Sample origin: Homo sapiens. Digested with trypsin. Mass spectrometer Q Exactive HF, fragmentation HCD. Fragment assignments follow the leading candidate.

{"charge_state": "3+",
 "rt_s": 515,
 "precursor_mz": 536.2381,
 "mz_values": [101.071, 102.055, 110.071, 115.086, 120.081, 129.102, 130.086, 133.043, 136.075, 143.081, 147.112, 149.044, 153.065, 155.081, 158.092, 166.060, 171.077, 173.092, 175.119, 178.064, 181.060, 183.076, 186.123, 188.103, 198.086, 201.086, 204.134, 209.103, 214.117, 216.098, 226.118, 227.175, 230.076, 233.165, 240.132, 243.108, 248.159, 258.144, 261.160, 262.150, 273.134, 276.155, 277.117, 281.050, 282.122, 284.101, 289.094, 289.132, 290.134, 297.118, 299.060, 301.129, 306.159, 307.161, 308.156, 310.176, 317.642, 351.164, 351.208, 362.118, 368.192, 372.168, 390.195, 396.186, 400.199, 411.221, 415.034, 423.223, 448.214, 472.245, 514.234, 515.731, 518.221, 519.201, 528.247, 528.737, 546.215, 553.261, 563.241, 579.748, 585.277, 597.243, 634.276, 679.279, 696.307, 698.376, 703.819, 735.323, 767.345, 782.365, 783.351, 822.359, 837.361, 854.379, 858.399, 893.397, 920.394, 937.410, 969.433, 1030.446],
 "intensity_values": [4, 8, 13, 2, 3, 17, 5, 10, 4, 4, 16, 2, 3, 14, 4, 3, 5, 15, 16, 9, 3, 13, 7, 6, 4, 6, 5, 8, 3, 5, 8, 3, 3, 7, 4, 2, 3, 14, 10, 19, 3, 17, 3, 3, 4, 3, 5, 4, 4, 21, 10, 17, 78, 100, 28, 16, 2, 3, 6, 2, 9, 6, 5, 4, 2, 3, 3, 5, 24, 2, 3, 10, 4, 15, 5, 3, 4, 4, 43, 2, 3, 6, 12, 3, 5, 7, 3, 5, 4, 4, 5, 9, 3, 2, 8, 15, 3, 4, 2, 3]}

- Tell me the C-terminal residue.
  Arginine, R.

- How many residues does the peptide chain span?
  15 residues long.

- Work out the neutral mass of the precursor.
  The value is 1605.692 Da, the product of (m/z − 1.00728) and 3.

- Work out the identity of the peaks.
  y1 = 175.12, y2 = 262.15, y4 = 448.21, y5 = 563.24, y5++ = 282.12, y6 = 634.28, y6++ = 317.64, y7 = 735.32, y8 = 822.36, y9 = 893.40, y10 = 1030.45, y10++ = 515.73, y13++ = 703.82, b2 = 201.09, y1-NH3 = 158.09, y4-NH3++ = 216.10, y5-NH3 = 546.22, b2-H2O = 183.08, b3-H2O = 297.12, b4-H2O = 396.19, b6-H2O = 696.31, b7-H2O = 767.35, b8-H2O = 854.38, a1 = 102.06, a2 = 173.09, internal YHA = 372.17, internal VYH = 400.20, immonium H = 110.07, immonium Y = 136.08

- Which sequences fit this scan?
  EANVYHASTAN(deam)GESR
Probability correct: 0.90

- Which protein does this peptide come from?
  Serine/threonine-protein kinase RIO1 (RIOK1, Q9BRS2), residues 191 to 205.

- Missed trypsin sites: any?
  None were missed.

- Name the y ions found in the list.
  y1, y2, y4, y5, y6, y7, y8, y9, y10 and y13.

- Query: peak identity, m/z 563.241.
  The peak at m/z 563.241 belongs to y5, i.e. the last 5 residues (NGESR), charge 1+.